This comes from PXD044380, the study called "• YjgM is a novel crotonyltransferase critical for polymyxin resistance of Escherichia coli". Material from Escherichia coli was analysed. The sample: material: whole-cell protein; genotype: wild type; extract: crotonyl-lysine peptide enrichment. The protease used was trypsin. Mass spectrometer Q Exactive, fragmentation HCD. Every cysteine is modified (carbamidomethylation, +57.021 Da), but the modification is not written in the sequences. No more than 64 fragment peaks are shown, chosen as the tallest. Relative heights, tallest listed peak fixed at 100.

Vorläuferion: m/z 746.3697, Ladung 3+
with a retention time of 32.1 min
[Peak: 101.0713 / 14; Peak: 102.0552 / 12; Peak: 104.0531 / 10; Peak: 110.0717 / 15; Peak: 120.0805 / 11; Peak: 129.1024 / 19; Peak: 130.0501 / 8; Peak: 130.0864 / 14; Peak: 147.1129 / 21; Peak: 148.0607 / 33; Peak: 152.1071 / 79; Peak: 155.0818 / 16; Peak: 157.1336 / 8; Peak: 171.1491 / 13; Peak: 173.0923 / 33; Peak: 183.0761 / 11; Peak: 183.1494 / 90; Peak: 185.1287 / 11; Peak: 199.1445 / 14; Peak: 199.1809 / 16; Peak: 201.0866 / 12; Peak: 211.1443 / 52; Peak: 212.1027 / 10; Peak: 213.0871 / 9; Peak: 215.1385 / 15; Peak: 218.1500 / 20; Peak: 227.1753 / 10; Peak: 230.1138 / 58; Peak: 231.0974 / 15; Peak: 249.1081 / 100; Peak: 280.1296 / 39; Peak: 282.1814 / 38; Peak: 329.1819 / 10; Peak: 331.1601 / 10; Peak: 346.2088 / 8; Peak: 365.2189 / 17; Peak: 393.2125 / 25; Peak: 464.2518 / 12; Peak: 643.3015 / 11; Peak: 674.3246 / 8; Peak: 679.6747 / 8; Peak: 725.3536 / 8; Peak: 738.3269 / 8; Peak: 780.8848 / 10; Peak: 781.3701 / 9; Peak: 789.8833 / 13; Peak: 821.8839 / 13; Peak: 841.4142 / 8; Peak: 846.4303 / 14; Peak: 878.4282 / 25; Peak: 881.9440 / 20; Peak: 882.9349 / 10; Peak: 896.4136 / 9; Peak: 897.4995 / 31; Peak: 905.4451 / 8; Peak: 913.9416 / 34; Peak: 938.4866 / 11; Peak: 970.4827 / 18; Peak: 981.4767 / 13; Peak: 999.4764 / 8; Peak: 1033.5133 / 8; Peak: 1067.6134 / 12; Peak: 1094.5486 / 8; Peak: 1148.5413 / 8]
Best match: EAPLAIELDHDK[+68.0262]VM[+15.9949]NMQAK (likely); EAPLAIELDHDK[+68.0262]VMNM[+15.9949]QAK (long shot)
The doubt is over which residue is modified.
Protein match: Large ribosomal subunit protein bL25 (rplY, P68919) | Neutral mass: 2236.087 Da
Explained peaks for the leading candidate: 147.1129 y1 +K; 218.1500 y2 +A; 346.2088 y3 +Q; 738.3269 y6 +M[+15.9949]NM; 1033.5133 y8 +K[+68.0262]V; 1148.5413 y9 +D; 643.3015 y10++ +H; 821.8839 y13++ +ELD; 878.4282 y14++ +I; 913.9416 y15++ +A; 970.4827 y16++ +L; 679.6747 y17+++ +P; 201.0866 b2 +EA; 129.1024 y1-H2O; 130.0864 y1-NH3; 329.1819 y3-NH3; 674.3246 y6-CH4SO; 789.8833 y13-CH4SO++; 881.9440 y15-CH4SO++; 938.4866 y16-CH4SO++; 183.0761 b2-H2O; 280.1296 b3-H2O; 393.2125 b4-H2O; 464.2518 b5-H2O; 102.0552 a1; 173.0923 a2; 282.1814 internal APL; 101.0713 imm(Q); 104.0531 imm(M); 110.0717 imm(H)